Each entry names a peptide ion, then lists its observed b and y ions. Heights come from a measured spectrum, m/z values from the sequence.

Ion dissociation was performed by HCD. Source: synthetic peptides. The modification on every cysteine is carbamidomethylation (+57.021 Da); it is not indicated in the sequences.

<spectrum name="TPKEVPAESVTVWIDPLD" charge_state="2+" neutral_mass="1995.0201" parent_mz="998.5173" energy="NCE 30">
<mz_array>344.182 459.209 1238.663 555.314 1652.853 247.129 758.372 1038.547 852.446 570.301 456.245 1424.742 1139.594 1537.826 712.875 939.478 470.243 723.404 619.835 572.293 769.417 519.777 652.366 857.440 875.457 199.108 826.930 1441.721 958.488 134.045</mz_array>
<intensity_array>100 37 25 25 11 11 10 9 9 8 8 7 7 7 7 5 3 3 2 2 2 1 1 1 1 1 1 1 1 1</intensity_array>
<ann>"y3" "y4" "b12" "b5" "b15" "y2" "y6" "b10" "b8" "b11²⁺" "b4" "b13" "b11" "b14" "b13²⁺" "b9" "b9²⁺" "b7" "b12²⁺" "y5" "b14²⁺" "b10²⁺" "b6" "y7" "b16²⁺" "b2" "b15²⁺" "y13" "y8" "y1"</ann>
</spectrum>

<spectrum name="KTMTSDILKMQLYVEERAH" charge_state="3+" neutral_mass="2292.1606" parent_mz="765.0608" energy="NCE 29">
<mz_array>156.077 903.432 740.369 1083.040 1032.516 641.300 1016.516 966.996 890.465 777.381 777.407 512.258 1144.575 916.472 638.311 702.359 1275.615 891.462 1018.560 1069.553 230.150 695.875 664.297 181.099 575.304 572.791</mz_array>
<intensity_array>100 14 10 7 7 6 6 6 6 5 5 5 4 4 4 4 3 3 3 2 2 2 2 2 2 2</intensity_array>
<ann>"y1" "y7" "y6" "y18²⁺" "y17²⁺" "y5" "y8" "y16²⁺" "b8" "b7" "b13²⁺" "y4" "y9" "y15²⁺" "y10²⁺" "y11²⁺" "y10" "b15²⁺" "b9" "b18²⁺" "b2" "b12²⁺" "b6" "b3²⁺" "b10²⁺" "y9²⁺"</ann>
</spectrum>

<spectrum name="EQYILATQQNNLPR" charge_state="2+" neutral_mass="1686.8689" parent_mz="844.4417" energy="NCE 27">
<mz_array>1041.544 1154.628 970.506 421.172 272.172 258.108 869.459 1267.712 534.256 741.400 1430.775 613.342 385.256 647.340 718.377 499.299 1416.712 577.817 175.119 819.425 1075.542 715.891 1303.628 634.359</mz_array>
<intensity_array>100 92 66 41 39 34 26 25 22 21 18 14 9 8 6 5 4 4 3 3 1 1 1 1</intensity_array>
<ann>"y9" "y10" "y8" "b3" "y2" "b2" "y7" "y11" "b4" "y6" "y12" "y5" "y3" "b5" "b6" "y4" "b12" "y10²⁺" "y1" "b7" "b9" "y12²⁺" "b11" "y11²⁺"</ann>
</spectrum>

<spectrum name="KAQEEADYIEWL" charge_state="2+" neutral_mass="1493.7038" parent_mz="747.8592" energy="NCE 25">
<mz_array>1177.537 318.181 1048.495 935.411 682.312 589.272 524.751 772.347 447.224 132.102 468.209 657.320 586.283 457.241 1363.616 560.308 328.198 723.371 200.139</mz_array>
<intensity_array>100 62 33 21 13 12 9 8 8 5 4 4 3 2 2 2 2 1 1</intensity_array>
<ann>"b10" "y2" "b9" "b8" "b11²⁺" "b10²⁺" "b9²⁺" "b7" "y3" "y1" "b8²⁺" "b6" "b5" "b4" "b11" "y4" "b3" "y5" "b2"</ann>
</spectrum>

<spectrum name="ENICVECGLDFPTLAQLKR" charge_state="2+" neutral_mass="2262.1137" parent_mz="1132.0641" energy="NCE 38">
<mz_array>1073.647 175.119 926.578 244.093 1358.779 1188.674 1647.852 1518.810 357.177 615.394 303.214</mz_array>
<intensity_array>100 81 52 42 31 30 26 24 13 10 8</intensity_array>
<ann>"y9" "y1" "y8" "b2" "y12" "y10" "y14" "y13" "b3" "y5" "y2"</ann>
</spectrum>

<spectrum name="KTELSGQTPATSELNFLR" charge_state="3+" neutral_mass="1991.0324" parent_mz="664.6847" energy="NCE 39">
<mz_array>175.119 662.398 878.473 979.521 549.314 1147.611 791.441 1050.558 845.436 744.389 435.271 288.203 472.277 559.309 616.330 359.193 230.150 817.431 423.222 1013.526 574.309</mz_array>
<intensity_array>100 99 89 80 63 50 48 42 38 37 27 25 23 21 17 13 11 10 6 6 4</intensity_array>
<ann>"y1" "y5" "y7" "y8" "y4" "y10" "y6" "y9" "b8" "b7" "y3" "y2" "b4" "b5" "b6" "b3" "b2" "y15²⁺" "b8²⁺" "b10" "y10²⁺"</ann>
</spectrum>

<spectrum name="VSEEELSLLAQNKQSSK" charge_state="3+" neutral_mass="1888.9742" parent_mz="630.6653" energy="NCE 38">
<mz_array>890.469 1003.553 1203.669 691.373 187.108 819.432 321.177 602.338 449.235 577.330 147.113 502.280 1116.637 234.145 445.738 658.880 558.822 1316.753 787.923 895.960 723.402 872.442 225.121 852.444 785.410 887.436</mz_array>
<intensity_array>100 62 49 45 42 39 31 30 27 26 26 22 21 19 18 16 14 12 10 9 8 8 7 6 6 5</intensity_array>
<ann>"y8" "y9" "y11" "y6" "b2" "y7" "y3" "y11²⁺" "y4" "y5" "y1" "y9²⁺" "y10" "y2" "y8²⁺" "y12²⁺" "y10²⁺" "y12" "y14²⁺" "y16²⁺" "y13²⁺" "b16²⁺" "y4²⁺" "y15²⁺" "b14²⁺" "b8"</ann>
</spectrum>

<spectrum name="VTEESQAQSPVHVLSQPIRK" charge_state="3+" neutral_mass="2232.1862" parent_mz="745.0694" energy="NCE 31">
<mz_array>888.000 780.454 1017.042 952.521 680.907 201.123 841.525 637.391 844.484 1067.566 513.351 728.441 1273.774 147.113 539.330 1077.653 1360.806 330.166 459.209 641.409 303.214</mz_array>
<intensity_array>100 84 73 61 46 45 40 34 30 30 24 23 22 19 18 16 14 9 8 7 7</intensity_array>
<ann>"y16²⁺" "y14²⁺" "y18²⁺" "y17²⁺" "y12²⁺" "b2" "y7" "y11²⁺" "y15²⁺" "y19²⁺" "y4" "y6" "y11" "y1" "y9²⁺" "y9" "y12" "b3" "b4" "y5" "y2"</ann>
</spectrum>